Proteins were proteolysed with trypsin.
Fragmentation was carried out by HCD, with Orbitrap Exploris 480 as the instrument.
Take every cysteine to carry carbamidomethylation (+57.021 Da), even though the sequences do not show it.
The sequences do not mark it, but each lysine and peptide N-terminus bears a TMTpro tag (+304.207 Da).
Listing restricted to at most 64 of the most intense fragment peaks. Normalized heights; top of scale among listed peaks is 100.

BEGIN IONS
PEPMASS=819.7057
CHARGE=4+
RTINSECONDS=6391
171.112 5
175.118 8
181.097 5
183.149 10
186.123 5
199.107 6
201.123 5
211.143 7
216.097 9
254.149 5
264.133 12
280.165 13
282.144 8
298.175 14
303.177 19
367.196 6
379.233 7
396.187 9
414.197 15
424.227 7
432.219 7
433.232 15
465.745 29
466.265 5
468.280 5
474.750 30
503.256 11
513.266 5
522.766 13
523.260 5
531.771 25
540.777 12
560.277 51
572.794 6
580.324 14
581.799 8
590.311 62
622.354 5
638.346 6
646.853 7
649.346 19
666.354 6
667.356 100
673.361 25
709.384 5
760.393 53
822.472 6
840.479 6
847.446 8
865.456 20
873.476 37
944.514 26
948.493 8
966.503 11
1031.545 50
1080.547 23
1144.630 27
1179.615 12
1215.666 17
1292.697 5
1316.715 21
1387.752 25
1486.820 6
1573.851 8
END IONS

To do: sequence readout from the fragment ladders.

The precursor is at m/z 819.7057, its charge is 4+, and its neutral mass is 3274.794 Da.

y-ion ladder, read starting at the C-terminus, from H2O plus a proton (19.018):
y1 175.118: +156.100 = R
y2 303.177: +128.059 = Q
y3 432.219: +129.042 = E
y4 503.256: +71.037 = A
y5 560.277: +57.021 = G
y6 673.361: +113.084 = L/I
y7 760.393: +87.032 = S
y8 873.476: +113.083 = L/I
y9 944.514: +71.038 = A
y10 1031.545: +87.031 = S
y11 1144.630: +113.085 = L/I
y12 1215.666: +71.036 = A
y13 1316.715: +101.049 = T
y14 1387.752: +71.037 = A
y15 1486.820: +99.068 = V
y16 1573.851: +87.031 = S
Last y ion to whole peptide (MH+): 1701.95 = a gap that this step does not resolve

Beginning at a proton (1.007), read the b ions from the N-terminus:
b? 580.324: +579.317 = tentatively F + Q, or M(+15.99) + Q, after taking off the terminal +304.21, order unknown
b? 667.356: +87.032 = S
b? 865.456: +198.100 = tentatively P + T, order unknown
b? 966.503: +101.047 = T
b? 1080.547: +114.044 = N
b? 1179.615: +99.068 = V
b? 1292.697: +113.082 = L/I

From b 1292.697, y 1573.851 and the neutral mass: 410.26 = a gap that this step does not resolve

What the steps support is (579.317 Da)S(198.100 Da)TNVL(410.26 Da)SVATALSALSLGAEQR; they leave the rest open. Leu and Ile weigh the same, so both are written L.

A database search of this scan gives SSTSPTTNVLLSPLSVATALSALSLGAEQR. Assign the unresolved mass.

579.317 = (tmtpro)-SST (calculated 579.319)
198.100 = PT (calculated 198.100)
410.26 = LSPL (calculated 410.253)
The peptide's calculated mass is 3274.794 Da.

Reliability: firm, 99%
Ions assigned: 175.118 (y1), 303.177 (y2), 432.219 (y3), 503.256 (y4), 560.277 (y5), 673.361 (y6), 760.393 (y7), 873.476 (y8), 944.514 (y9), 1031.545 (y10), 1144.630 (y11), 1215.666 (y12), 1316.715 (y13), 1387.752 (y14), 1486.820 (y15), 1573.851 (y16), 580.324 (b3), 667.356 (b4), 865.456 (b6), 966.503 (b7), 1080.547 (b8), 1179.615 (b9), 1292.697 (b10), 649.346 (b4-18), 847.446 (b6-18), 948.493 (b7-18), 171.112 (internal VA), 181.097 (internal PT-18), 183.149 (internal PL-28), 199.107 (internal PT), 201.123 (internal LS), 211.143 (internal PL), 216.097 (internal TN), 280.165 (internal LSP-18), 298.175 (internal LSP), 414.197 (internal PTTN), 468.280 (internal PLSVA), 513.266 (internal PTTNV)